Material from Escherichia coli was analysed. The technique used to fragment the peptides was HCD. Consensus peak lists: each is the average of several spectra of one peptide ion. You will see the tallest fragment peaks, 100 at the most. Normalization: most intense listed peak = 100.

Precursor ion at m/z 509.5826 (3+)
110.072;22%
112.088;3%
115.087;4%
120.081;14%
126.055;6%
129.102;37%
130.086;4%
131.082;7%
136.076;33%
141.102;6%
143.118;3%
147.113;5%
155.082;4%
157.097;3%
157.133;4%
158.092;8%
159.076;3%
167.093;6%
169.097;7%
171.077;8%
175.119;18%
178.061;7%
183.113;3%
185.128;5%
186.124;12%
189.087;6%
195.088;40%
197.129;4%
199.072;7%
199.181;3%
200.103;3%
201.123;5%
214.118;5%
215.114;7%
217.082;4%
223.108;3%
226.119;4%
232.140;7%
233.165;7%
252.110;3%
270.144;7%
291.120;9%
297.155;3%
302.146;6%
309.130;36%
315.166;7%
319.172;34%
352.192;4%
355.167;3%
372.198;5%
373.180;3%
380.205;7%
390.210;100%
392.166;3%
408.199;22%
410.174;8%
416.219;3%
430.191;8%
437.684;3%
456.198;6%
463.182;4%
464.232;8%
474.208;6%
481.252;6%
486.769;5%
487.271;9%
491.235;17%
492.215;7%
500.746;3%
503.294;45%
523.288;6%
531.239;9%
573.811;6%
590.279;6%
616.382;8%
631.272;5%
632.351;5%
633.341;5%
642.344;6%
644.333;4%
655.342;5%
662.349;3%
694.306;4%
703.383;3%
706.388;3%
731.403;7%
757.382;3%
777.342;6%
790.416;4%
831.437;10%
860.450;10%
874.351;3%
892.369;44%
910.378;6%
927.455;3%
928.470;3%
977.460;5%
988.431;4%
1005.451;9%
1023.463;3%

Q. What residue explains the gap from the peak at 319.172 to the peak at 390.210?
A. With a residue mass of 71.037, alanine (A) matches the gap of 71.038.

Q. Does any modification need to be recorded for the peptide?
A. Yes: carboxymethylation on K5.

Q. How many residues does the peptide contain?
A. It has 13 residues.

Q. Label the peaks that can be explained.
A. 175.119: y1+, 232.140: y2+, 319.172: y3+, 390.210: y4+, 503.294: y5+, 616.382: y6+, 731.403: y7+, 860.450: y8+, 217.082: b2+, 158.092: y1-NH3+, 215.114: y2-NH3+, 302.146: y3-NH3+, 372.198: y4-H2O+, 373.180: y4-NH3+, 199.072: b2-H2O+, 463.182: b4-H2O+, 189.087: a2+, 112.088: imm R-NH3, 136.076: imm Y

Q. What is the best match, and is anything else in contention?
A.
- ESYTK[Carboxymethyl]EDLLASGR, probability 0.99

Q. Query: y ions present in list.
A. y1, y2, y3, y4, y5, y6, y7 and y8.